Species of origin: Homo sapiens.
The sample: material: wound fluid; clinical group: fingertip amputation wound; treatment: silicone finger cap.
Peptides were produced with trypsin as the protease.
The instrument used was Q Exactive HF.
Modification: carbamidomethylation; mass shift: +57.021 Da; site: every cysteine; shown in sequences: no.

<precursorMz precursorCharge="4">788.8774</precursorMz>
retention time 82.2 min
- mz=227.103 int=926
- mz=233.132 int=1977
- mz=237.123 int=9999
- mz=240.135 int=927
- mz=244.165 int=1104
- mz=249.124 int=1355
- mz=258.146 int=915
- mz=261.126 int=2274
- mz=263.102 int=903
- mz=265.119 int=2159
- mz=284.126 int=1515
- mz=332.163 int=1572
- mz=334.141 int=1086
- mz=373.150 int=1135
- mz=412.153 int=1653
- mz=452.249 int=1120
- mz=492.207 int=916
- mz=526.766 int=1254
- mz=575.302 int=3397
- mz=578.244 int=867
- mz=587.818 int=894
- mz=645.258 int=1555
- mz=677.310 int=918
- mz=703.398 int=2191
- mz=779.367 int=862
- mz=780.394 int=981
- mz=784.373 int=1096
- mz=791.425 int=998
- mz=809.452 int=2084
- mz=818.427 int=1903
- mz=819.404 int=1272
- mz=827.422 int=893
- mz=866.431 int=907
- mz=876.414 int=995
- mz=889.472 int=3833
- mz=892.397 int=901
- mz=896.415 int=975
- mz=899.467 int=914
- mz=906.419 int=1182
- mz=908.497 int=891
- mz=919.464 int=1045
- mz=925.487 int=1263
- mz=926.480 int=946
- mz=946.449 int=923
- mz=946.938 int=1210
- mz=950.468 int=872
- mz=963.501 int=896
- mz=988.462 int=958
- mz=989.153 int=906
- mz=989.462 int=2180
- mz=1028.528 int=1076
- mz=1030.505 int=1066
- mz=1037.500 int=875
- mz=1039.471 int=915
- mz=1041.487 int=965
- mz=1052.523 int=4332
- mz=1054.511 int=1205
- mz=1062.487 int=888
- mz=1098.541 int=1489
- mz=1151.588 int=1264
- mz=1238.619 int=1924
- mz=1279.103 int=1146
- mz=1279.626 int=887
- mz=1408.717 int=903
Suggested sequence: TYM(ox)LAFDVNDEKN(deam)WGLSVYADKPETTK (likely); or TYM(ox)LAFDVN(deam)DEKNWGLSVYADKPETTK (unlikely)
These differ only in where the modification sits.
Species: Homo sapiens | Measured neutral mass: 3151.480 Da
Explained peaks, assuming the first: 575.30: y(5), 703.40: y(6), 818.43: y(7), 889.47: y(8), 1052.52: y(9), 526.77: y(9)^2+, 1151.59: y(10), 1238.62: y(11), 1408.72: y(13), 919.46: y(16)^2+, 1041.49: y(18)^2+, 1098.54: y(19)^2+, 1279.10: y(22)^2+, 265.12: b(2), 412.15: b(3), 892.40: b(15)-H2O^2+, 237.12: a(2), 784.37: parent-H2O^4+, 227.10: internal PE, 233.13: internal M(ox)L-CO, 240.14: internal EK-H2O, 258.15: internal EK, 261.13: internal M(ox)L, 263.10: internal FD, 332.16: internal M(ox)LA, 334.14: internal AFD